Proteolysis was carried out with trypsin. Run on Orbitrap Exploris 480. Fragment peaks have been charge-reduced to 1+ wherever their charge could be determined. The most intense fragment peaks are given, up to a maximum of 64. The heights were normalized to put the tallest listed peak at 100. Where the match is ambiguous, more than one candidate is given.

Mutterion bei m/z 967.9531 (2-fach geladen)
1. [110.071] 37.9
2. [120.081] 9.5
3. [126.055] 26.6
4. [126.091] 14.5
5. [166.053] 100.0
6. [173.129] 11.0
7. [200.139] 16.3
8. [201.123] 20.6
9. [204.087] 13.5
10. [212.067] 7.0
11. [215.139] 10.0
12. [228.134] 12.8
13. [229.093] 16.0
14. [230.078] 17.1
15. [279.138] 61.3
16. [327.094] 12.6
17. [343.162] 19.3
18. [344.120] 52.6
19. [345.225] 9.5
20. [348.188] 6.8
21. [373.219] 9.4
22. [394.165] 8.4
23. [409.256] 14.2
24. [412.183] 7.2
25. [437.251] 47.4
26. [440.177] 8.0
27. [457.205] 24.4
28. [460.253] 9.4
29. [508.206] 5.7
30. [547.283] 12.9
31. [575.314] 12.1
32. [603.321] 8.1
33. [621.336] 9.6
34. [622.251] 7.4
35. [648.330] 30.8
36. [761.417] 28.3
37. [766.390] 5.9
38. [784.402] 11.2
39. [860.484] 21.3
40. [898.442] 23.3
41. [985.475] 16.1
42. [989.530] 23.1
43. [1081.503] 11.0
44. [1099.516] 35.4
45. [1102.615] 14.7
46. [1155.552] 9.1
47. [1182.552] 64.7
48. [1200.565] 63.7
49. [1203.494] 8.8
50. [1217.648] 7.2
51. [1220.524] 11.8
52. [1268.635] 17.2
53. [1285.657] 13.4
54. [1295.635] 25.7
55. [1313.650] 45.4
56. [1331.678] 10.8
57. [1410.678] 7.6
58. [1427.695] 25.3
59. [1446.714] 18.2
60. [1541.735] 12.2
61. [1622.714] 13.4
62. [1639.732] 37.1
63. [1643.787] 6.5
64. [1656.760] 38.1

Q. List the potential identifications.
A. NINM[+15.9949]DNDLEVLTSSPTR
Assignment confidence: fairly high
Not ruled out: -

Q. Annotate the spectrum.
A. a2 (200.139) | b2 (228.134) | y3 (373.219) | y4 (460.253) | y5 (547.283) | y6 (648.330) | y7 (761.417) | y8 (860.484) | y9 (989.530) | y10 (1102.615) | y11 (1217.648) | y12 (1331.678) | y13 (1446.714) | y15-CH4SO (1643.787)

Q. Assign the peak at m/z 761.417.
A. The peak at m/z 761.417 comes from y7, that is, the last 7 residues (LTSSPTR), charge 1+.

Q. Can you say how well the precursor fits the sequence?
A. The calculated value is m/z 967.9598, and the resulting error is -7.0 ppm.

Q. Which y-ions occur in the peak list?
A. y3, y4, y5, y6, y7, y8, y9, y10, y11, y12 and y13.